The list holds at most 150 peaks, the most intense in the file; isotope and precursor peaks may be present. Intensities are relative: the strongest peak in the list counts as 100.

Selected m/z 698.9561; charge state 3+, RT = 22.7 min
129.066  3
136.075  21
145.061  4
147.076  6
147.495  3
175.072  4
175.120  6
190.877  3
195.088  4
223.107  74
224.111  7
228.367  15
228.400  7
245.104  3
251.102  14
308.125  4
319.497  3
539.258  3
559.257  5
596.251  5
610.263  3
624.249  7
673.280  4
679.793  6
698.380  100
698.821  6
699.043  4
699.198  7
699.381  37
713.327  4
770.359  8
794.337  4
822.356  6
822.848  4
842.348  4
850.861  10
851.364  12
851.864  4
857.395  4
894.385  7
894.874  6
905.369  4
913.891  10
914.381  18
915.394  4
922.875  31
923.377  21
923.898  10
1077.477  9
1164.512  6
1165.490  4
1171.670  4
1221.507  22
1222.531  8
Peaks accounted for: 175.120 -> y1 +R, 539.258 -> y5, 713.327 -> y7 +SS, 770.359 -> y8 +G, 857.395 -> y9 +S, 914.381 -> y10 +G, 1077.477 -> y11 +Y, 1164.512 -> y12 +S, 1221.507 -> y13 +G, 679.793 -> y14^2+ +H, 822.356 -> y19^2+, 850.861 -> y20^2+ +G, 894.385 -> y21^2+ +S, 922.875 -> y22^2+ +G, 251.102 -> b2 +SY, 308.125 -> b3 +G, 842.348 -> y20-NH3^2+, 913.891 -> y22-H2O^2+, 223.107 -> a2, 145.061 -> int. GS, 147.076 -> int. SS-CO, 175.072 -> int. SS, 195.088 -> int. GH, 136.075 -> immonium Y, 224.111 -> a2 iso1, 851.364 -> y20^2+ iso1, 851.864 -> y20^2+ iso2, 923.377 -> y22^2+ iso1
Proposed sequence: SYGSGGGGGGHGSYGSGSSSGGYR
Est. probability: 99%
Molecular formula: C84H119N29O35 | Share of listed intensity explained: 55% | Bond coverage: 14 of 23 | From protein: Keratin, type II cytoskeletal 1 (KRT1, P04264) | Location: 565-588 | Cleavage: one end was not made by the enzyme | Order not shown by the fragments: S1-Y2, S20-Y23

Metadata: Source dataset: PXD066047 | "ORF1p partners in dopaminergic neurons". Organisms in this study: Homo sapiens and Mus musculus. The sample: material: differentiated dopaminergic neurons. Digestion protease: trypsin. The instrument in this experiment was Orbitrap Exploris 480; ions were fragmented by HCD.